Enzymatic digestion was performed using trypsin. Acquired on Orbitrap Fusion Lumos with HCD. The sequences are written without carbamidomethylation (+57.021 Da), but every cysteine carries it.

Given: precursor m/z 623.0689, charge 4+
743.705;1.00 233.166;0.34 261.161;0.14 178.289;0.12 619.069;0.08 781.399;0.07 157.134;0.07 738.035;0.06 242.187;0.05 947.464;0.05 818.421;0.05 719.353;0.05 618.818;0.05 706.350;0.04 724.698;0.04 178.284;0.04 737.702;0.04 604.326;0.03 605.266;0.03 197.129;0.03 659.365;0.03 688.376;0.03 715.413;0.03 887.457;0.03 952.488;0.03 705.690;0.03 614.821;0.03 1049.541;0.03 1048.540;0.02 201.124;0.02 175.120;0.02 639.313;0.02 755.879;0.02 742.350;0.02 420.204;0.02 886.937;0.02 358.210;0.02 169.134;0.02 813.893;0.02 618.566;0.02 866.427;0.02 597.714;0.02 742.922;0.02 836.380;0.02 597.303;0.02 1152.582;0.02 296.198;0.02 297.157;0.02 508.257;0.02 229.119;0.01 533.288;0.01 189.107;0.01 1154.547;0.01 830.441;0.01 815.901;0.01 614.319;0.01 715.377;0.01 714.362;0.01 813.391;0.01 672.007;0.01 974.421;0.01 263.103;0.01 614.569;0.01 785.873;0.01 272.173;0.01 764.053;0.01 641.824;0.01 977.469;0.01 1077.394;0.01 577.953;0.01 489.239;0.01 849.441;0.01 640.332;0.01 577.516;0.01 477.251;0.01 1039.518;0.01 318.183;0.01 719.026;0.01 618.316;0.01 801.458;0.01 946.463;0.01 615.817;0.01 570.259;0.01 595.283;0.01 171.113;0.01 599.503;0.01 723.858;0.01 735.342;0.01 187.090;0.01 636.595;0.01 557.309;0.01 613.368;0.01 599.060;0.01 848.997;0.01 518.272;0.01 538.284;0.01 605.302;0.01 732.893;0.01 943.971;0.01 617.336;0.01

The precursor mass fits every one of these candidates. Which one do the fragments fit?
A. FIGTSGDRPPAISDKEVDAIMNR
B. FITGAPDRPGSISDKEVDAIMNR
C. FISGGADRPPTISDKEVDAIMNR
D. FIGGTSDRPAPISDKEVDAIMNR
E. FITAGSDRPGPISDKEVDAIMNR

Answer: D

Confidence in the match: 99%
Annotation: 175.12 -> y1; 420.20 -> y3; 533.29 -> y4; 604.33 -> y5; 719.35 -> y6; 818.42 -> y7; 947.46 -> y8; 538.28 -> y9^2; 639.31 -> y11^2; 672.01 -> y18^3; 705.69 -> y19^3; 724.70 -> y20^3; 743.71 -> y21^3; 781.40 -> y22^3; 261.16 -> b2; 318.18 -> b3; 641.82 -> b13-NH3^2; 233.17 -> a2; 618.57 -> precursor-H2O^4; 618.82 -> precursor-NH3^4; 171.11 -> internal-IG; 201.12 -> internal-IS; 229.12 -> internal-EV; 619.07 -> precursor-NH3^4 iso1